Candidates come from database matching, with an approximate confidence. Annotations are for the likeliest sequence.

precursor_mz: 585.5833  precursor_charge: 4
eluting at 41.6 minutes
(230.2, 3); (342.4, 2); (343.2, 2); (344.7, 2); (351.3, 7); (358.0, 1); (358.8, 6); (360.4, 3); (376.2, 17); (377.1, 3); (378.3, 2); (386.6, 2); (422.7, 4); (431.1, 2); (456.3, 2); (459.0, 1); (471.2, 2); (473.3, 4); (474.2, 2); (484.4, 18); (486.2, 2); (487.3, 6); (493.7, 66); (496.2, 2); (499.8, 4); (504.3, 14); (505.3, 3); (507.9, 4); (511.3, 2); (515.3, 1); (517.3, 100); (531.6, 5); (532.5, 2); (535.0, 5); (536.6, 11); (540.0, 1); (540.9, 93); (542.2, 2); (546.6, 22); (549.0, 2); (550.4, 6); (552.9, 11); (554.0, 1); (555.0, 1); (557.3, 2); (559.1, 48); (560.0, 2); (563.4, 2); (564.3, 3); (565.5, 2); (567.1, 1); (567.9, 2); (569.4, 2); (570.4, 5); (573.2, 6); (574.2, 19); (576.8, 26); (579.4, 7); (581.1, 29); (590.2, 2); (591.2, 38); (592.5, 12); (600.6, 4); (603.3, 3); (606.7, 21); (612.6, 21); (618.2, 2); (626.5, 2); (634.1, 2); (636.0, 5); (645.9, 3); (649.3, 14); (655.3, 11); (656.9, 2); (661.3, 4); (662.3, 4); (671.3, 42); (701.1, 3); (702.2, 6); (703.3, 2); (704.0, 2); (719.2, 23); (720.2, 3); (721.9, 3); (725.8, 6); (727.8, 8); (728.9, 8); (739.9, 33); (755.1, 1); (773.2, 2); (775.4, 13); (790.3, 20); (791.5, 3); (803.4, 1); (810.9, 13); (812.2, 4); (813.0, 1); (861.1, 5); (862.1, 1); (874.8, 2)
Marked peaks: {"376.2": "y1", "377.1": "y1 isotope", "493.7": "b9^3", "499.8": "y7^2", "504.3": "y2", "505.3": "y2 isotope", "517.3": "b10^3", "536.6": "b5^2", "540.9": "b11^3", "574.2": "y3-NH3", "581.1": "precursor-H2O^4", "591.2": "y3", "612.6": "b13^3", "671.3": "b8^2", "719.2": "y4", "720.2": "y4 isotope", "739.9": "b9^2", "775.4": "b10^2", "790.3": "y5", "791.5": "y5 isotope", "810.9": "b11^2"}
What it could be:
- [TMT6plex]-EK[TMT6plex]PQMPTAHAAQSQK[TMT6plex]: 99%
Chemical formula: C93[13C]12H174N25[15N]3O29S; Monoisotopic mass: 2338.3036 Da; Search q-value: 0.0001; Protein: Ubiquitin-associated protein 2 (Ubap2, Q91VX2); Location: 15-29; Order not shown by the fragments: E1-M5, P6-A8

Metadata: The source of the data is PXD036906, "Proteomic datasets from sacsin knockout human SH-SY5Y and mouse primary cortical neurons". Sample: Mus musculus. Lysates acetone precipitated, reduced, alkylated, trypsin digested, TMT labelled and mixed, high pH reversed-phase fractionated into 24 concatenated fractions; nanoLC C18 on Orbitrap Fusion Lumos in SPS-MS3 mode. The digestion used trypsin. The fragments were produced by CID. MS2 resolution: low (0.5 m/z tolerance).